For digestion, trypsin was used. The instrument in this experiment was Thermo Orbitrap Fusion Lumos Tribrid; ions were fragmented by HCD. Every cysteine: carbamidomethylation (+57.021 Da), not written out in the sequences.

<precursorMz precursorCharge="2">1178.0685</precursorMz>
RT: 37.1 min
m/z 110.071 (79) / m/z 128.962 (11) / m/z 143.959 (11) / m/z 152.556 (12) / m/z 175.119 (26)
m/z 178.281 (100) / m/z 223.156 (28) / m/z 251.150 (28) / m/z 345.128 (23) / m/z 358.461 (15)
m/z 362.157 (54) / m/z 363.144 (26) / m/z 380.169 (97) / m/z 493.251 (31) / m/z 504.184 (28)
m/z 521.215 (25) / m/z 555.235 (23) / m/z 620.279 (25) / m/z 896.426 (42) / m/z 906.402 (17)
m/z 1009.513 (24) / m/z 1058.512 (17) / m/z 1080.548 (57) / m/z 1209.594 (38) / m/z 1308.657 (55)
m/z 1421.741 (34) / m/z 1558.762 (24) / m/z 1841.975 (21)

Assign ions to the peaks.
175.119 = y1 +R; 521.215 = y4 +CGE; 620.279 = y5 +V; 896.426 = y7 +YL; 1009.513 = y8 +L; 1080.548 = y9 +A; 1209.594 = y10 +E; 1308.657 = y11 +V; 1421.741 = y12 +L; 380.169 = b3 +NQH; 493.251 = b4 +L; 504.184 = y4-NH3; 362.157 = b3-H2O; 363.144 = b3-NH3; 223.156 = int. HL-CO; 251.150 = int. HL; 110.071 = imm H

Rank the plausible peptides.
  NQHLCGSHLVEALYLVCGER: almost certain, 99%

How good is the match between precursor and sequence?
Calculated m/z 1178.0703 implies an error of -1.5 ppm.

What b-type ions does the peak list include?
b3 and b4.

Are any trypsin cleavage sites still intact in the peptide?
None were missed.